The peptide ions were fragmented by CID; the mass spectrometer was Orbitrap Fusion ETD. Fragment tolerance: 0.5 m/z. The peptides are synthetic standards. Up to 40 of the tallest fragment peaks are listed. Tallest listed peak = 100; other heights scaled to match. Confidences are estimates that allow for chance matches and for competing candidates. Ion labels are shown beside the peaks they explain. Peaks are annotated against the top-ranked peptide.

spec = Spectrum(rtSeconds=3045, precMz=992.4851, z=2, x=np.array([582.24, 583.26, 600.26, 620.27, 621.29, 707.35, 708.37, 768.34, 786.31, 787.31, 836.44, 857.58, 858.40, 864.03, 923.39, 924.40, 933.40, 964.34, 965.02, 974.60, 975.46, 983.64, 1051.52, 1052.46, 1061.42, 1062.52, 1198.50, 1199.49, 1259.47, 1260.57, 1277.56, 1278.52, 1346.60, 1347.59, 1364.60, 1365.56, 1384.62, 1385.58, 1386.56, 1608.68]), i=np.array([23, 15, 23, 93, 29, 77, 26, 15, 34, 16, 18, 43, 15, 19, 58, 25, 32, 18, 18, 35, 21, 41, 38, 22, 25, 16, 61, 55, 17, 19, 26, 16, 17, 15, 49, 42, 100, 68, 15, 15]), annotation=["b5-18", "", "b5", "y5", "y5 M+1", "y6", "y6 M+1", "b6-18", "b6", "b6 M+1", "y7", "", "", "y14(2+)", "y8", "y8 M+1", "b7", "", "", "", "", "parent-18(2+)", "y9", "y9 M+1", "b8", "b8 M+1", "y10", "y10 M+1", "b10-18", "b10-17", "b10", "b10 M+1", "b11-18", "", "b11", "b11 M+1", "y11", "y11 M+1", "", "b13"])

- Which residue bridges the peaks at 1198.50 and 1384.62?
  Peak-to-peak difference 186.12; matches tryptophan (W), residue mass 186.08.

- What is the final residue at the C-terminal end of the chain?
  K, that is, lysine.

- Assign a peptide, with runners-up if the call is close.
  AWQTLWFQSESPFTQK
Estimated probability: 99%
Other contenders: nothing close